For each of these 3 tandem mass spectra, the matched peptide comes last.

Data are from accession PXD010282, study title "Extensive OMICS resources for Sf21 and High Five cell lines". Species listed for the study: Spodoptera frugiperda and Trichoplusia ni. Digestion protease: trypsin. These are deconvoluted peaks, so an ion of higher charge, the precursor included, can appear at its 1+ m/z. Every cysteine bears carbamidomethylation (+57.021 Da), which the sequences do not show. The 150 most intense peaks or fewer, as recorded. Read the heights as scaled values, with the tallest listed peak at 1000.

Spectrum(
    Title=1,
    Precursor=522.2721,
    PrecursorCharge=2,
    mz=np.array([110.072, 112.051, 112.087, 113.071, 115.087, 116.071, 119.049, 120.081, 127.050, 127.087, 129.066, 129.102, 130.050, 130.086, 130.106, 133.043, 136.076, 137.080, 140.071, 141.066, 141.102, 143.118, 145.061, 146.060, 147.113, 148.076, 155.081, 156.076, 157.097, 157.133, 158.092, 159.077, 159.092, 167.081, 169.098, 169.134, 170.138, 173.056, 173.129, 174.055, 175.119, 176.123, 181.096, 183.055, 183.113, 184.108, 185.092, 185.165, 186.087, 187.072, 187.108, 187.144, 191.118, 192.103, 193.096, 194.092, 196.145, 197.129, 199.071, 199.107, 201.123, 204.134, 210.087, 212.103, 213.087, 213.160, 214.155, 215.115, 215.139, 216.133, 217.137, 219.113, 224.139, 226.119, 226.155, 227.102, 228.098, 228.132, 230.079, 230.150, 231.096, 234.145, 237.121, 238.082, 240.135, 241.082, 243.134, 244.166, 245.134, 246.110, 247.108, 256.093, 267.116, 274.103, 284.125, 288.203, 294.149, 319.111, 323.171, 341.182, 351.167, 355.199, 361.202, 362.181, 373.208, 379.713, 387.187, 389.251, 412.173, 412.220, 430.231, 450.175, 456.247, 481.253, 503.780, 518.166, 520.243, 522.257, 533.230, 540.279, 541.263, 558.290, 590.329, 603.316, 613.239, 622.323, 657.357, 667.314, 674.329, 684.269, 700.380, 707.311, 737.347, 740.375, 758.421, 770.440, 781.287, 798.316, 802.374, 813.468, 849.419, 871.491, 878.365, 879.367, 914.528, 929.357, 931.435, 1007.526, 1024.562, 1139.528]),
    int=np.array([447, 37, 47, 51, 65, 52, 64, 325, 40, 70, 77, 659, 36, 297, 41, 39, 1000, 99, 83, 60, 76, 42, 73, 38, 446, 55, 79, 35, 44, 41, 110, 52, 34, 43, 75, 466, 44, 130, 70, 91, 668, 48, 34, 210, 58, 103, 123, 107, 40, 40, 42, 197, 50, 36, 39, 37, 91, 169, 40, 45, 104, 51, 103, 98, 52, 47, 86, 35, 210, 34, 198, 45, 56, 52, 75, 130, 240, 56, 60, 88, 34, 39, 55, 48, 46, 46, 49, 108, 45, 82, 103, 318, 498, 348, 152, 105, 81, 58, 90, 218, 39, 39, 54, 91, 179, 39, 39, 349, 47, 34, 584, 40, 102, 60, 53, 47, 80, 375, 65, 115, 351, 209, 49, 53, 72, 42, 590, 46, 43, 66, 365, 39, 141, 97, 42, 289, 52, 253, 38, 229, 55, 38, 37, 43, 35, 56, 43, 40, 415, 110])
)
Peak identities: y1-H2O at 129.102 | y1-NH3 at 130.086 | y1-H2O 13C at 130.106 | a2 at 145.061 | y1 at 147.113 | b2 at 173.056 | a3 at 246.110 | b3-H2O at 256.093 | b3 at 274.103 | internal GPE at 284.125 | y3-H2O at 355.199 | y3 at 373.208 | b4 at 387.187 | y4-H2O at 412.220 | y4 at 430.231 | y9-NH3(2+) at 456.247 | y5-H2O at 540.279 | y5-NH3 at 541.263 | y5 at 558.290 | y6 at 657.357 | y7 at 770.440 | y8 at 871.491
Peptide: DGTLVQGPEK
Confidence: near certain
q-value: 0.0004; Neutral mass: 1042.530 Da

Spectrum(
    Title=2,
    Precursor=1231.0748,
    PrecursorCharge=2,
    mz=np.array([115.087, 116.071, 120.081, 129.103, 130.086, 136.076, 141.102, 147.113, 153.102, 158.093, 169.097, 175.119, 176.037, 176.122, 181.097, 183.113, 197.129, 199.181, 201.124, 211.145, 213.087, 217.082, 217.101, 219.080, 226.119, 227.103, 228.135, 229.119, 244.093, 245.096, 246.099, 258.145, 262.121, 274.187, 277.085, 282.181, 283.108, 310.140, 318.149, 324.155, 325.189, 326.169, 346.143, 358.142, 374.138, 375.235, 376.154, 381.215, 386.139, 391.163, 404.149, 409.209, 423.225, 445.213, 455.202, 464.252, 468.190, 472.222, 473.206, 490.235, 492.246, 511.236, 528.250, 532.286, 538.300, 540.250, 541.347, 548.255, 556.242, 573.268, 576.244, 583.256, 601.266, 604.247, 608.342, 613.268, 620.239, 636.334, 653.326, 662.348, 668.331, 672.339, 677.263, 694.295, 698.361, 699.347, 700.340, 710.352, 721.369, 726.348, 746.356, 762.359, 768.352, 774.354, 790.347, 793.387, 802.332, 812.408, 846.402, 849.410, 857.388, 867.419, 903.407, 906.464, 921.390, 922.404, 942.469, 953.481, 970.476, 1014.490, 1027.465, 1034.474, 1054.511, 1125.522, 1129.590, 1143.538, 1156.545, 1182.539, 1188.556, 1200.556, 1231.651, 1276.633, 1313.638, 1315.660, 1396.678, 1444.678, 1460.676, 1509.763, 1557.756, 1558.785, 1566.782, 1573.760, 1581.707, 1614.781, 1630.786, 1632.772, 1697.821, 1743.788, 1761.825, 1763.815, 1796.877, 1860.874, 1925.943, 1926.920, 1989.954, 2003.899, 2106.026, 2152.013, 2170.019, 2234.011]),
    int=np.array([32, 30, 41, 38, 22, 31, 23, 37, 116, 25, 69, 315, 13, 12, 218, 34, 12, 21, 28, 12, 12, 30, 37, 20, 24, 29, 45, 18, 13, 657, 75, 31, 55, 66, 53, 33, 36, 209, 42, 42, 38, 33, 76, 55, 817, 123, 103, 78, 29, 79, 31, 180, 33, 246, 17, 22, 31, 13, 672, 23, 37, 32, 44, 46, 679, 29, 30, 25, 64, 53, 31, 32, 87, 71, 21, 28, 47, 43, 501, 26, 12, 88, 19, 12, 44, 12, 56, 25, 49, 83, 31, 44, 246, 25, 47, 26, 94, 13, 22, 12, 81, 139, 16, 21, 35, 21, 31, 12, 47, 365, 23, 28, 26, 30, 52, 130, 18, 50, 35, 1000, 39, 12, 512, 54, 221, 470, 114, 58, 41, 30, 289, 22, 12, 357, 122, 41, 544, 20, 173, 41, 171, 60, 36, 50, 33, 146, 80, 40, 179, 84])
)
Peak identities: imm(F) at 120.081 | imm(Y) at 136.076 | y1-NH3 at 158.093 | y1 at 175.119 | y1 13C at 176.122 | internal TV-H2O at 183.113 | internal VP at 197.129 | internal TV at 201.124 | internal PM(+15.99)-CO at 217.101 | b3 at 228.135 | internal EV at 229.119 | internal PM(+15.99) at 245.096 | internal PM(+15.99) 13C at 246.099 | y2 at 274.187 | internal M(+15.99)E at 277.085 | internal M(+15.99)GL at 318.149 | b4 at 325.189 | internal M(+15.99)EV-H2O at 358.142 | internal PM(+15.99)E at 374.138 | y3 at 375.235 | internal M(+15.99)EV at 376.154 | b5 at 472.222 | internal VPM(+15.99)E at 473.206 | y4 at 538.300 | a6 at 573.268 | b6-H2O at 583.256 | b6 at 601.266 | internal PM(+15.99)EVM(+15.99) at 620.239 | b7-CH4SO at 636.334 | y5 at 653.326 | a7 at 672.339 | internal PM(+15.99)EVM(+15.99)G at 677.263 | b7 at 700.340 | y6 at 768.352 | y7-H2O at 849.410 | y7 at 867.419 | b10-CH4SO at 953.481 | y8 at 1014.490 | y9-H2O at 1125.522 | y9 at 1143.538 | y10-H2O at 1182.539 | y10 at 1200.556 | y11 at 1313.638 | y12 at 1444.678 | y13 at 1557.756 | y14 at 1614.781 | y15-CH4SO at 1697.821 | y15-H2O at 1743.788 | y15 at 1761.825 | y16 at 1860.874 | y17-CH4SO at 1925.943 | y17 at 1989.954 | y19-CH4SO at 2170.019 | y19 at 2234.011
Peptide: AGVPM(+15.99)EVM(+15.99)GLMLGEFVDDYTVR
Confidence: near certain
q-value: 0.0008; Protein: 26S proteasome non-ATPase regulatory subunit 14 (LOC118281829, A0A2H1VXS1); Location: 48-69; Neutral mass: 2460.135 Da

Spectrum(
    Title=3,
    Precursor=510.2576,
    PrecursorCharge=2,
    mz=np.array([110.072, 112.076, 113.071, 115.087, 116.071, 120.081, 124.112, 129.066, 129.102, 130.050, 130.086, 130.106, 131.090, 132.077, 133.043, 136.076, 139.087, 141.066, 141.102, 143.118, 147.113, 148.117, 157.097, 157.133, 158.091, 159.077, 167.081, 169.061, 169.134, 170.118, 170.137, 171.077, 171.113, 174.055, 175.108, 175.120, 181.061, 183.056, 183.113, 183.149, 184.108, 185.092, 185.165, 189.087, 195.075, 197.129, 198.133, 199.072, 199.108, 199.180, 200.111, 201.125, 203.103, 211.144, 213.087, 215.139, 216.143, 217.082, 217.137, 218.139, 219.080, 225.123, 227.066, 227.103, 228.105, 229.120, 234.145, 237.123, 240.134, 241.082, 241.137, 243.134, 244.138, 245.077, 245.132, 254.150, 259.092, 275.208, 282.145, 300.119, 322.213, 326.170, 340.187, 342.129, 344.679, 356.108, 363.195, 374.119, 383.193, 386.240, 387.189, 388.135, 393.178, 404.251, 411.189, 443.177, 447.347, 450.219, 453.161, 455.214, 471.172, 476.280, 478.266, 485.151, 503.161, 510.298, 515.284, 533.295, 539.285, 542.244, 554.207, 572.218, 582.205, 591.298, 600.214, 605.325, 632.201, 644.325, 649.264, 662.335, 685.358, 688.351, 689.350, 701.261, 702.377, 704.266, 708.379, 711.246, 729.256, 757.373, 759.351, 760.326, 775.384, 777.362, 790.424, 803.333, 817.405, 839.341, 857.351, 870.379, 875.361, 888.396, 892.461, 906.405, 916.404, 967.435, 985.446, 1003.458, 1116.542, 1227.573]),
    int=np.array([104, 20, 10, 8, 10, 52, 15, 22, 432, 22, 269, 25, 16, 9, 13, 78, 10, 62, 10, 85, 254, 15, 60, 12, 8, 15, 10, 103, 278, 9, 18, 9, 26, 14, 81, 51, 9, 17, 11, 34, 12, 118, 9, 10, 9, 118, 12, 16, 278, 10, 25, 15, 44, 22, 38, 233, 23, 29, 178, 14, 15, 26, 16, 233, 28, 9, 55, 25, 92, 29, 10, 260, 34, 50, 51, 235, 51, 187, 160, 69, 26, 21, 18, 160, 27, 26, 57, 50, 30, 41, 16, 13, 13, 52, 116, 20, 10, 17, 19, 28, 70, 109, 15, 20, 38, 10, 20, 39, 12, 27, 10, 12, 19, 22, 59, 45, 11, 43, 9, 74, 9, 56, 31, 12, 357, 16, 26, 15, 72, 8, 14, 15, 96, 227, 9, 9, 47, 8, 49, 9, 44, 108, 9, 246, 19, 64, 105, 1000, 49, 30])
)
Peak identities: y1-H2O at 129.102 | y1-NH3 at 130.086 | y1-H2O 13C at 130.106 | y1-NH3 13C at 131.090 | y1 at 147.113 | y1 13C at 148.117 | a2 at 217.137 | a2 13C at 218.139 | y2 at 234.145 | b2 at 245.132 | y6(2+) at 344.679 | y5 at 591.298 | y6 at 688.351 | y6 13C at 689.350 | y7-H2O at 757.373 | y7 at 775.384
Peptide: LMSPDLESK
Confidence: very likely
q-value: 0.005; Protein: Protein unc-45 homolog B (LOC118274680, A0A2H1V0Z9); Location: 389-397; Neutral mass: 1018.501 Da